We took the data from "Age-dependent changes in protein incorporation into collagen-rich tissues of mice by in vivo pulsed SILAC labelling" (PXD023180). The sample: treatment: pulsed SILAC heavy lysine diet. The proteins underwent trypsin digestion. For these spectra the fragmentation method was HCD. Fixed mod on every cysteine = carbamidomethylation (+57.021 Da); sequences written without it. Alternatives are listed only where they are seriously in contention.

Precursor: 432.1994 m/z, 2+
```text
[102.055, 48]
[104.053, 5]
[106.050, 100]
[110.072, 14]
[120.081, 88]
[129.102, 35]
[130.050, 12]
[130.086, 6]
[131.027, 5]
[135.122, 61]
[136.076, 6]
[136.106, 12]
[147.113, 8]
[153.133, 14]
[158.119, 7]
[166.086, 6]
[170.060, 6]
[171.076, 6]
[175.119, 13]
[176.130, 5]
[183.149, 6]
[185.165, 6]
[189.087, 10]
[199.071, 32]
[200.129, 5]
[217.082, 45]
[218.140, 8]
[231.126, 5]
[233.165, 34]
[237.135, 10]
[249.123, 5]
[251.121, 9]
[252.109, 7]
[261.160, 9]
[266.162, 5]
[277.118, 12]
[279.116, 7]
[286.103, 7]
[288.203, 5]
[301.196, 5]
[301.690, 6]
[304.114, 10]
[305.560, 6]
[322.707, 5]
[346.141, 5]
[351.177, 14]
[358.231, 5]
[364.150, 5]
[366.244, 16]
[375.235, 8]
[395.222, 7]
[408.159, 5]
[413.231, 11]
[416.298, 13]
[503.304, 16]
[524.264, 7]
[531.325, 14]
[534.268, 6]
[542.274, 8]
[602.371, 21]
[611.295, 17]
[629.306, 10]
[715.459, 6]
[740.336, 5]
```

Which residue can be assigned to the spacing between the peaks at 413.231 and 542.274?
The gap equals 129.043 and corresponds to glutamate (E), which has a residue mass of 129.043.

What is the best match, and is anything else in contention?
K(+6)MFESES
Estimated confidence: 0.99
Competing matches: n/a

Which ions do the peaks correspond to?
106.050 is y(1), 120.081 is imm(F), 102.055 is imm(E), 217.082 is y(2)-H2O, 611.295 is b(5)-H2O, 413.231 is b(3), 629.306 is b(5), 304.114 is y(3)-H2O, 542.274 is b(4), 395.222 is b(3)-H2O, 524.264 is b(4)-H2O, 364.150 is internal FES, 266.162 is b(2), 346.141 is internal FES-H2O, 408.159 is internal MFE, 104.053 is imm(M), 740.336 is b(6)-H2O

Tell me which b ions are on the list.
b2, b3, b4 and b5.

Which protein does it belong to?
Troponin I, fast skeletal muscle (Tnni2, P13412), residues 176 to 182.

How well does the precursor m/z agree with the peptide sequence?
The error is +0.5 ppm, given a calculated m/z of 432.1992.